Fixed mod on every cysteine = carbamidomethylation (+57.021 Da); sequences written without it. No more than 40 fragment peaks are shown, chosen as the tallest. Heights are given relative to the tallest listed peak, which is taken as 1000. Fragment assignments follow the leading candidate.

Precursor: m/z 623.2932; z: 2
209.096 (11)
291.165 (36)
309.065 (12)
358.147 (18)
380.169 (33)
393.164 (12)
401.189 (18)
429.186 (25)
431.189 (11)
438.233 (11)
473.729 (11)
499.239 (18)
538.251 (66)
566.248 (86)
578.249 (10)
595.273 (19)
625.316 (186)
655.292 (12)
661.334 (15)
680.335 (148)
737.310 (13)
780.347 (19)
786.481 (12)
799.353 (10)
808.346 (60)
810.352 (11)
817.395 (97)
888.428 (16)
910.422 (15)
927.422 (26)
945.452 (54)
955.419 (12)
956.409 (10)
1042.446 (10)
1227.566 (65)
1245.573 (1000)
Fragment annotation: 291.165 -> y3 +SGK, 438.233 -> y4 +F, 680.335 -> y8, 817.395 -> y9 +H, 888.428 -> y10 +A, 945.452 -> y11 +G, 358.147 -> b4, 429.186 -> b5 +A, 566.248 -> b6 +H, 737.310 -> b9 +GGG, 808.346 -> b10 +A, 955.419 -> b11 +F, 1042.446 -> b12 +S, 538.251 -> a6, 780.347 -> a10, 927.422 -> a11, 1245.573 -> p
Assignment: GGWGAHGGGAFSGK (near certain, 99%)
Monoisotopic mass: 1244.5687 Da
Error: +2.5 ppm
Intensity explained: 78%
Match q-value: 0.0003
Neutral mass: 1244.572 Da
Peptide ends: one end was not made by the enzyme
Order not fixed by the main ion series: G1-W3, G13-K14

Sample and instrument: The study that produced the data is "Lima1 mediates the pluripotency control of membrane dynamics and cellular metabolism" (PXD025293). The material is from Mus musculus. The study examines the role of Lima1 in mouse embryos and pluripotent stem cells, including its control by the naive pluripotency circuit and its function in membrane blebbing and mitochondrial energetics. This proteomics dataset identifies potential Lima1 interactors by proximity-dependent biotinylation followed by enrichment of biotinylated peptides. Recorded for this sample: treatment: proximity-dependent biotinylation of Lima1 interactors; extract: anti-biotin antibody enrichment of biotinylated peptides. The proteins had been digested by trypsin. Instrument of acquisition: timsTOF Pro. Processing: isotope clusters collapsed and converted to charge 1; other peaks left as measured.